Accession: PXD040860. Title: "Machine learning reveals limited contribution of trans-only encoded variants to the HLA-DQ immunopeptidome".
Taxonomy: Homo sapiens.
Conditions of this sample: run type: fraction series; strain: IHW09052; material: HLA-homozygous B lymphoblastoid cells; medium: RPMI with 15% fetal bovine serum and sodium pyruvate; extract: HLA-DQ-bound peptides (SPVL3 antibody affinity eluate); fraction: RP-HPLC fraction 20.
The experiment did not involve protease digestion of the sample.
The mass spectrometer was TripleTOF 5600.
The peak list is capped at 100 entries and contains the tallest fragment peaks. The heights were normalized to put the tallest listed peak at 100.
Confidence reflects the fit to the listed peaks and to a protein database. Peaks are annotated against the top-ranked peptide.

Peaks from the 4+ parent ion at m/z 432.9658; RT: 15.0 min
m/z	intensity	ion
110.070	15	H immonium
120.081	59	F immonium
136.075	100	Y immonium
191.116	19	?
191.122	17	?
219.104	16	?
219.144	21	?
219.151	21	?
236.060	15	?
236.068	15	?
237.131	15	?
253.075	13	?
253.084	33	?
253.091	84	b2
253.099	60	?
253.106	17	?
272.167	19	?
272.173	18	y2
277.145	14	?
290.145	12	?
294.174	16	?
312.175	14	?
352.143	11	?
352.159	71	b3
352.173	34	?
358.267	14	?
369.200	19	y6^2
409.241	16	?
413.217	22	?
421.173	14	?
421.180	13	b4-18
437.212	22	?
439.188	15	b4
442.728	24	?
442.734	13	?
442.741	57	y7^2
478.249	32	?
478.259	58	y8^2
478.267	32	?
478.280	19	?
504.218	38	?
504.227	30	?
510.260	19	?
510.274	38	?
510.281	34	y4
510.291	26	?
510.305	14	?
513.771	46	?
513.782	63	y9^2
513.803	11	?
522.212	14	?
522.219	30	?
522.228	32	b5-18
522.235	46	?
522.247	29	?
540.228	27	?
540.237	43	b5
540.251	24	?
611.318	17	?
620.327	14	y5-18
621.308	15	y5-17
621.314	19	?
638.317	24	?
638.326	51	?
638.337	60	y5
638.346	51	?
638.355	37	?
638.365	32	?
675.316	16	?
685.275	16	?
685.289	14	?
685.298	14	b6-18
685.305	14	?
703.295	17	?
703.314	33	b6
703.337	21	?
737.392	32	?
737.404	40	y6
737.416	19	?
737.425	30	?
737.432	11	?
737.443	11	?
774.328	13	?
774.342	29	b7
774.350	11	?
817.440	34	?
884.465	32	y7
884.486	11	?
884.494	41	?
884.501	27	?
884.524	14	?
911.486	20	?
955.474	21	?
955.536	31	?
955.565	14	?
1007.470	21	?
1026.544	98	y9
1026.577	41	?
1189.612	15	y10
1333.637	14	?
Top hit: DHVSTYAAFVQTHRP
Conf.: high
Next best: n/a
Chemical formula: C77H113N23O23
Matched intensity: 37%
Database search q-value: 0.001
Source protein: HLA class II histocompatibility antigen, DP alpha 1 chain (HLA-DPA1, P20036)
Protein's organism: Homo sapiens